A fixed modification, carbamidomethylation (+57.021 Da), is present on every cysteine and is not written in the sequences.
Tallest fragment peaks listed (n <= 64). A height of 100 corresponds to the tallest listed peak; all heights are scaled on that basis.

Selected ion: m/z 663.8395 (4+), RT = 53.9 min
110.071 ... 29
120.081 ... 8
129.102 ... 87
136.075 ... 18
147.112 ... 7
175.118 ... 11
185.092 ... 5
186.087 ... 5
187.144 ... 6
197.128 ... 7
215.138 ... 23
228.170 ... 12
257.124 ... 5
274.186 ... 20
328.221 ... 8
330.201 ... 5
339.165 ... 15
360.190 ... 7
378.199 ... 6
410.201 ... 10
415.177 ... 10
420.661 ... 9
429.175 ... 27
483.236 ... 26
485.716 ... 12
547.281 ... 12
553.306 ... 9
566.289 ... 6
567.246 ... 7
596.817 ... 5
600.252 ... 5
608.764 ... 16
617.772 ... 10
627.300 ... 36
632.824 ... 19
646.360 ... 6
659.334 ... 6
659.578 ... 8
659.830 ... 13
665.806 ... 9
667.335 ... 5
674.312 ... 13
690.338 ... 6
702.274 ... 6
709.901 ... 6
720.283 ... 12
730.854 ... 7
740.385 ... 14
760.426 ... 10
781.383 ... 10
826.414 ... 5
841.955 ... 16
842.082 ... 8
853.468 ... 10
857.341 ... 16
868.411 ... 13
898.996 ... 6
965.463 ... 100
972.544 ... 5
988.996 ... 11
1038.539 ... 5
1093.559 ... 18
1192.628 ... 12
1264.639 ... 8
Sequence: KDDEMTHLYTLIVKPSNTYEVR, probability 0.99
PTMs: none; Monoisotopic mass: 2651.3265 Da; Share of listed intensity explained: 66%; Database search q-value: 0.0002; From protein: Calreticulin (LOC116307343, A0A6P8J0L6); Position in protein: 163-184; Peptide ends: one end was not made by the enzyme; Residues whose order the peaks leave open: D2-T6, Y19-E20
Fragment assignments: 110.071 [Imm-H] | 136.075 [Imm-Y] | 175.118 [y1] | 185.092 [int PS] | 187.144 [int TL-CO] | 197.128 [int TL-H2O] | 215.138 [int TL] | 228.170 [int VK] | 274.186 [y2] | 328.221 [int TLI] | 360.190 [int LYT-H2O] | 378.199 [int LYT] | 420.661 [b7-NH3++] | 429.175 [b7++] | 483.236 [y8++] | 485.716 [b8++] | 547.281 [y9++] | 566.289 [y4] | 567.246 [b9++] | 596.817 [y10++] | 608.764 [b10-H2O++] | 617.772 [b10++] | 659.334 [parent-H2O++++] | 659.578 [parent-NH3++++] | 659.830 [parent-NH3++++ isotope] | 665.806 [b11-NH3++] | 667.335 [y5] | 674.312 [b11++] | 702.274 [b6-H2O] | 709.901 [y12++] | 720.283 [b6] | 730.854 [b12++] | 760.426 [y13++] | 781.383 [y6] | 841.955 [y14++] | 842.082 [y21+++] | 857.341 [b7] | 868.411 [y7] | 965.463 [y8] | 1093.559 [y9] | 1192.628 [y10]

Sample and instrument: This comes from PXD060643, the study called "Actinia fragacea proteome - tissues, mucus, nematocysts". Sample species: Actinia fragacea. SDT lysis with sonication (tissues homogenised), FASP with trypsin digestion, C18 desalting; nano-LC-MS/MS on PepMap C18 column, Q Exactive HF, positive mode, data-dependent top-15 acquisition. Sample details: extract: SDT buffer protein extract, trypsin digest. Proteins were subjected to digestion with trypsin. Acquired on Q Exactive HF.